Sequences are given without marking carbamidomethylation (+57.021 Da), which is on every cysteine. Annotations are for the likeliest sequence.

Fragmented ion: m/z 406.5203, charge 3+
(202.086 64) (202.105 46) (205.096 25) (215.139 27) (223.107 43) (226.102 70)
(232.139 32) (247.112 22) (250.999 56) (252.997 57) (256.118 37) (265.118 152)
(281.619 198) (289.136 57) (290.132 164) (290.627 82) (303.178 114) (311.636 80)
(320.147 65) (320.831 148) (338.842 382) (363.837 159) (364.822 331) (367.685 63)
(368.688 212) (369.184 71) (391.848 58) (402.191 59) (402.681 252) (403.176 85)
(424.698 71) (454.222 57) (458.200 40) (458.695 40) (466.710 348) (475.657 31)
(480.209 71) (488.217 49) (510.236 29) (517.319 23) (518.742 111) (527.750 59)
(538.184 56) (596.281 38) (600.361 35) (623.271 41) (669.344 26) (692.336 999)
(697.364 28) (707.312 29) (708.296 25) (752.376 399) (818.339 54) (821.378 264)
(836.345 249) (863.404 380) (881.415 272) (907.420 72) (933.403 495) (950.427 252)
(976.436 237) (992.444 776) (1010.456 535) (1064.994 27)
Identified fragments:
- 232.139: y(2)
- 290.132: y(5)^2
- 692.336: y(6)
- 281.619: y(5)-NH3^2
- 863.404: y(8)-NH3
- 950.427: y(9)-NH3
- 223.107: a(2)
Sequence: SYSSTLTDMGR
Conf.: 0.85
PTMs: none; Backbone bonds with an ion: 3 of 10; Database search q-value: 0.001

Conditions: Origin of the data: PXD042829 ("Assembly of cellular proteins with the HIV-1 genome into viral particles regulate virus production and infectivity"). The sample comes from Homo sapiens. Digestion enzyme: trypsin. Data acquired on Q Exactive. Peaks come from MaxQuant's processed lists, in which most multiply charged fragments are given as 1+.